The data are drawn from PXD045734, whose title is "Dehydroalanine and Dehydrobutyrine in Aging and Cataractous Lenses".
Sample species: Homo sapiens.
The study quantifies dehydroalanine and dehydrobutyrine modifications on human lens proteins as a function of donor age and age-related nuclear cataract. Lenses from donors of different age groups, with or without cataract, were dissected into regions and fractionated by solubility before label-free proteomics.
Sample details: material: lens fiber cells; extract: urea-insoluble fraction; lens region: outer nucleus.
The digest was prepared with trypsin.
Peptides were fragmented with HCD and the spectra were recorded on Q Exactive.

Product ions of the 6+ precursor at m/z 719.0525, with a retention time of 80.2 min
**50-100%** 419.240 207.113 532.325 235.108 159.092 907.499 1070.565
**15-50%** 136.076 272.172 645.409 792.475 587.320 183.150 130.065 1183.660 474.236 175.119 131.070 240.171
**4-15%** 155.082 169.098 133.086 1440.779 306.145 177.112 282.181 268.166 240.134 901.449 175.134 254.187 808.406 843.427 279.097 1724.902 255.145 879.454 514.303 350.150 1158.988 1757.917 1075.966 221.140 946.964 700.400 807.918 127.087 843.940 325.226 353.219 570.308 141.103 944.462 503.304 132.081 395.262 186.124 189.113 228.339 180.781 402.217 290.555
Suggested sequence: SFAPAILTGNFTNHWVYWVGPIIGGGLGSLLYDFLLFPR
Estimated confidence: 90%
Alternative assignments: -
Modified residues: none; Molecular formula: C211H302N48O50; Calculated mass: 4308.2564 Da; Mass error: +3.5 ppm; Intensity explained: 76%; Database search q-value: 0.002; Protein: Lens fiber major intrinsic protein (MIP, P30301); Residues: 188-226; Taxon: Homo sapiens; Measured neutral mass: 4308.271 Da; Residues whose order the peaks leave open: S1-F2, P4-A5, T8-L27, G28-L30
Annotation: 127.09 is internal GP-28, 136.08 is immonium Y, 141.10 is internal AP-28, 155.08 is internal GP, 159.09 is immonium W, 169.10 is internal AP, 175.12 is y1, 207.11 is a2, 235.11 is b2, 240.13 is internal APA, 255.15 is y2-17, 268.17 is internal GPI, 272.17 is y2, 279.10 is internal YD, 282.18 is internal PAI, 306.15 is b3, 350.15 is internal YW, 353.22 is internal APAI, 402.22 is y3-17, 419.24 is y3, 474.24 is b5, 532.33 is y4, 587.32 is b6, 645.41 is y5, 700.40 is b7, 792.48 is y6, 907.50 is y7, 1070.57 is y8, 1183.66 is y9, 1440.78 is y12